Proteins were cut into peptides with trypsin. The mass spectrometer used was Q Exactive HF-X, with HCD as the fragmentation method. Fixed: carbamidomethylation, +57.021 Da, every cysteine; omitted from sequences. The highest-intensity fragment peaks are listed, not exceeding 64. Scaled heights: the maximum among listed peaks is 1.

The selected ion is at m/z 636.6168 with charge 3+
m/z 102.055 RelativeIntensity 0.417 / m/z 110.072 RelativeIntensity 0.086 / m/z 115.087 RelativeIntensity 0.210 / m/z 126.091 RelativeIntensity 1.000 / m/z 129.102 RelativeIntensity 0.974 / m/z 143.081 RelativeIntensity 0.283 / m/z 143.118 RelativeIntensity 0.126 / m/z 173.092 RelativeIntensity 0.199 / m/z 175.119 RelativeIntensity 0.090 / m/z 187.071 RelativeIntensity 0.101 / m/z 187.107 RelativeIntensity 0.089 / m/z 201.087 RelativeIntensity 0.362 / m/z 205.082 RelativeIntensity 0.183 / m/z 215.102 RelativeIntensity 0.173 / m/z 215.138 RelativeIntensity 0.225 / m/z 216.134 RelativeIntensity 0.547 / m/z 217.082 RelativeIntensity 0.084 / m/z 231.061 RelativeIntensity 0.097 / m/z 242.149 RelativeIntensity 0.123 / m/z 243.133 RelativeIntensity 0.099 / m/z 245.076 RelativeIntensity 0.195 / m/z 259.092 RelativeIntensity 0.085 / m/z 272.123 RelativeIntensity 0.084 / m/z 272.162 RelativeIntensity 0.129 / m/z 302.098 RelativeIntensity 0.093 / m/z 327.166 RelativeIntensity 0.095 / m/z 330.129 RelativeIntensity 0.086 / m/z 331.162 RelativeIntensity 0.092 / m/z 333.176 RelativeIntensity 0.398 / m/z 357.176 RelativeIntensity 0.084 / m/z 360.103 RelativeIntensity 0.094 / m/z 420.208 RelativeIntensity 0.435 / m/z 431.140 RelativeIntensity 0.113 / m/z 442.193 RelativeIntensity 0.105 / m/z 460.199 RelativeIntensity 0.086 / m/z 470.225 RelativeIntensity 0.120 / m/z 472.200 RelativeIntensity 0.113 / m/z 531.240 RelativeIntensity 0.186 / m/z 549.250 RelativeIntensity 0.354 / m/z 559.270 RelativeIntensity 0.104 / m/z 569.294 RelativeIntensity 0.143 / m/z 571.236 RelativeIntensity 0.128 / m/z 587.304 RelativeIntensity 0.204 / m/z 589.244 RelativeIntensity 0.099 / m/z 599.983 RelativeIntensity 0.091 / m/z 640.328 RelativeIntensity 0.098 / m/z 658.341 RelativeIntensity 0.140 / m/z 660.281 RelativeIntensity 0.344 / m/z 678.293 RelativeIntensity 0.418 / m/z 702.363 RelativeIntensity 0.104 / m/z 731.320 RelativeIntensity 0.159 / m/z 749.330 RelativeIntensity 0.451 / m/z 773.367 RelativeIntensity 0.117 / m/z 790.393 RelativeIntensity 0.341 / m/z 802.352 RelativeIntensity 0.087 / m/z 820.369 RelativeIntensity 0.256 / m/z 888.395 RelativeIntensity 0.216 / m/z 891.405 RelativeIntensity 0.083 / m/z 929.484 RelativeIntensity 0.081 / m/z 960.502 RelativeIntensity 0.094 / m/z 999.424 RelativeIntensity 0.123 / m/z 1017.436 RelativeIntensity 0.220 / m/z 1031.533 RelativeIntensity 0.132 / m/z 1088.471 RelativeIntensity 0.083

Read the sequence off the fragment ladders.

The uncharged mass of the precursor at m/z 636.6168 (3+) is 1906.829 Da.

y ladder, read from the C-terminal end, beginning with water plus a proton (19.018):
y 205.082: +186.064 = a mass that would fit W, or A + D, or E + G
y 333.176: +128.094 = K
y 420.208: +87.032 = S
y 549.250: +129.042 = E
y 678.293: +129.043 = E
y 749.330: +71.037 = A
y 820.369: +71.039 = A
y 891.405: +71.036 = A
Beyond the last y ion, up to the whole peptide (MH+): 1016.43 = an open gap

Starting from a proton (1.007), the b series reads from the N-terminus:
b2 215.102: +214.095 = a mass that would fit D + V
b 587.304: +372.202 = an open gap
b 658.341: +71.037 = A
b 773.367: +115.026 = D
b 888.395: +115.028 = D
b 1017.436: +129.041 = E
b 1088.471: +71.035 = A

Result: {214.095}{372.202}ADDEAAAEESK{186.064}, incomplete where a mass is shown.

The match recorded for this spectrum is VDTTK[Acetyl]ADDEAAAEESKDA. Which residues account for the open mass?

VD accounts for the 214.095 gap (calc. 214.095).
TTK[Acetyl] accounts for the 372.202 gap (calc. 372.201).
DA accounts for the 186.064 gap (calc. 186.064).
Peptide mass: 1906.828 Da (calculated).

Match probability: 0.99
Marked peaks:
126.091,imm. K(ac)-NH3
749.330,y(7)
420.208,y(4)
678.293,y(6)
102.055,imm. E
333.176,y(3)
549.250,y(5)
660.281,y(6)-H2O
820.369,y(8)
1017.436,b(9)
888.395,b(8)
587.304,b(5)
531.240,y(5)-H2O
205.082,y(2)
215.102,b(2)
731.320,y(7)-H2O
569.294,b(5)-H2O
658.341,b(6)
143.118,imm. K(ac)
999.424,b(9)-H2O
773.367,b(7)
431.140,int. ADDE
472.200,int. K[Acetyl]ADD
187.071,y(2)-H2O
640.328,b(6)-H2O
360.103,int. DDE
302.098,int. ADD
331.162,int. SKD
187.107,a(2)
802.352,y(8)-H2O
330.129,int. AEE
357.176,int. K[Acetyl]AD
272.123,int. EAA
1088.471,b(10)
891.405,y(9)